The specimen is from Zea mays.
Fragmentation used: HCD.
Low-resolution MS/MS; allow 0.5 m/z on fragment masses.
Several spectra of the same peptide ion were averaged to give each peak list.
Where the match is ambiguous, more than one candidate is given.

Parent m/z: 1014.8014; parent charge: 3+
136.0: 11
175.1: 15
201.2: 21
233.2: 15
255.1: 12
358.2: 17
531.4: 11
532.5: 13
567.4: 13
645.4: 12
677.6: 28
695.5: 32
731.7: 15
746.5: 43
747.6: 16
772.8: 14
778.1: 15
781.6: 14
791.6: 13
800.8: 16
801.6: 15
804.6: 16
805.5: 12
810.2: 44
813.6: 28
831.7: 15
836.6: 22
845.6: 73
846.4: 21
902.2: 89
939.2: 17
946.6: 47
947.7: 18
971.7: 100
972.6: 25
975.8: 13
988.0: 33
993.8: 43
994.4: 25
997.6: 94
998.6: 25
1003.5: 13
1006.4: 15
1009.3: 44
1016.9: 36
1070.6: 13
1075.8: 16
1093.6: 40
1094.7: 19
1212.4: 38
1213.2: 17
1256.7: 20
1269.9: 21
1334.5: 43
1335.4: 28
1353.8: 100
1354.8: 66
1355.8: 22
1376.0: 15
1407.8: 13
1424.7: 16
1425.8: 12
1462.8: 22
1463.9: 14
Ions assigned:
y1	175.1
a2	201.2
b3-H2O	358.2
y5	531.4
y6	645.4
y12++	677.6
y7	746.5
y7 isotope	747.6
b13++	781.6
y15++ or b14++	810.2
b15-H2O++	836.6
y8 or b15++	845.6
y25+++	939.2
y9	946.6
y9 isotope	947.7
b17++	975.8
b9	1006.4
y19++	1075.8
y10	1093.6
y10 isotope	1094.7
y22++	1212.4
y11	1256.7
y23++	1269.9
y24++	1334.5
y12	1353.8
y12 isotope	1354.8
y25++ or y13-NH3	1407.8
b12 or y13	1424.7
Interpretation: EVM[+15.9949]EDGSELRFDHGAPYFTVTNGEVAR
Match confidence: 99%
Molecular formula: C131H196N36O46S